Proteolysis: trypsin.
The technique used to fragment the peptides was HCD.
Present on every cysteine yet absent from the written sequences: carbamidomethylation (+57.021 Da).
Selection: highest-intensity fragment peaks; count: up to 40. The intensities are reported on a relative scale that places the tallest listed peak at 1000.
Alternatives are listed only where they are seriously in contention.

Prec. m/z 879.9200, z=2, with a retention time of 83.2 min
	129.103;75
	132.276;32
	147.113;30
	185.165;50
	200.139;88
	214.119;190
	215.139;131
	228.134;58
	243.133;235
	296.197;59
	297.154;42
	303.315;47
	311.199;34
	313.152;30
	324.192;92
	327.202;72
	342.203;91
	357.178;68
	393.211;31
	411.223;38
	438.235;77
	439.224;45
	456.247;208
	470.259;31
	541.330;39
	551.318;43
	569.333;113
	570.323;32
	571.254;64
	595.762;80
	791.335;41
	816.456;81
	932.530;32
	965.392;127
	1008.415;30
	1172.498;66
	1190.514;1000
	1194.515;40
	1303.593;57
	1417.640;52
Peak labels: 129.103 -> y1-H2O | 147.113 -> y1 | 200.139 -> internal NI-CO | 214.119 -> internal VN | 215.139 -> a2 | 228.134 -> internal NI | 243.133 -> b2 | 313.152 -> internal PQS | 324.192 -> b3-H2O | 327.202 -> internal LVN | 342.203 -> b3 | 393.211 -> y3-H2O | 411.223 -> y3 | 438.235 -> b4-H2O | 439.224 -> b4-NH3 | 456.247 -> b4 | 541.330 -> a5 | 551.318 -> b5-H2O | 569.333 -> b5 | 571.254 -> y4 | 595.762 -> y10++ | 791.335 -> y6 | 965.392 -> y8 | 1172.498 -> y10-H2O | 1190.514 -> y10 | 1303.593 -> y11 | 1417.640 -> y12
Sequence: ELVNIPQSSGYCYTK
Assignment confidence: almost certain
Lower-ranked matches: n/a
Mass error: -2.3 ppm
Backbone bonds with an ion: 9 of 14
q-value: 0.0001
Precursor neutral mass: 1757.825 Da
Residues whose order the peaks leave open: E1-L2, P6-Q7, G10-Y11, Y13-T14